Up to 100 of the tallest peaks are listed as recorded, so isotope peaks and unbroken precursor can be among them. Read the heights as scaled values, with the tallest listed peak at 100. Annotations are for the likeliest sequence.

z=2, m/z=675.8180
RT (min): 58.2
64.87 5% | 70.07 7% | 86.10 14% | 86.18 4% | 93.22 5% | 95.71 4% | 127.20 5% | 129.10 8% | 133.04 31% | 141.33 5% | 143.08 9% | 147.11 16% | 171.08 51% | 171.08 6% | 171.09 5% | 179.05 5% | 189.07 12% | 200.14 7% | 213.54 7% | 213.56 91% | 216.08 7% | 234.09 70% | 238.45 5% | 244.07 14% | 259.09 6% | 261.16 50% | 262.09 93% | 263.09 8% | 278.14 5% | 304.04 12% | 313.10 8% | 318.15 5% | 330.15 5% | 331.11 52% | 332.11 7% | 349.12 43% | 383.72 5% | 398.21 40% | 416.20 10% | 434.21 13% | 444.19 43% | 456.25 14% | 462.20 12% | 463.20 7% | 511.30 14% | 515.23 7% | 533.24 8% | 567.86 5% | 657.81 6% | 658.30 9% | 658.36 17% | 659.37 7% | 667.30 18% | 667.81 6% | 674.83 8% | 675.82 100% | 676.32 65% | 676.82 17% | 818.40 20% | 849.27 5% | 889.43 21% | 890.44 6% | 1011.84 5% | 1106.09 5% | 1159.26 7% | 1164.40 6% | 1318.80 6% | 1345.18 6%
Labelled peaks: y1 (147.11) | y2 (261.16) | y3 (398.21) | y4 (511.30) | y5 (658.36) | y6 (818.40) | y7 (889.43) | b2 (262.09) | b3 (349.12) | b4 (462.20) | b5 (533.24) | y1-H2O (129.10) | b2-H2O (244.07) | b3-H2O (331.11) | b4-H2O (444.19) | b5-H2O (515.23) | a1 (133.04) | a2 (234.09) | a4 (434.21) | prec-NH3²⁺ (667.30) | prec²⁺ (675.82) | L/I immonium (86.10) | b2 M+1 (263.09) | b3-H2O M+1 (332.11) | b4 M+1 (463.20) | y5 M+1 (659.37) | prec-NH3²⁺ M+1 (667.81) | prec²⁺ M+1 (676.32) | prec²⁺ M+2 (676.82) | y7 M+1 (890.44)
Candidates, best first:
#1 C(+57.02)TSIAC(+57.02)FLHNK (prob. 99%)
Modifications: carbamidomethylation on C1 and carbamidomethylation on C6
Elemental formula: C57H91N17O17S2
Calculated mass: 1349.6220 Da
Matched intensity: 68%
Bond coverage: 9 of 10
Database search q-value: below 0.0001
Protein: Saccharopepsin (CNAG_00581, J9VH59)
Position in protein: 158-168
Organism: Cryptococcus neoformans
Neutral mass: 1349.621 Da
Order not shown by the fragments: C1-T2

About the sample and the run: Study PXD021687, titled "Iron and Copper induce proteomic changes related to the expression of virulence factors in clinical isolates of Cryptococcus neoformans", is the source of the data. Derived from Cryptococcus neoformans VNI. Experimental condition: strain: clinical isolate 2807 (VNI); material: cytoplasmic protein extract of yeast cells; medium: minimal medium. The proteins were cleaved with trypsin. Spectrometer: Q Exactive HF.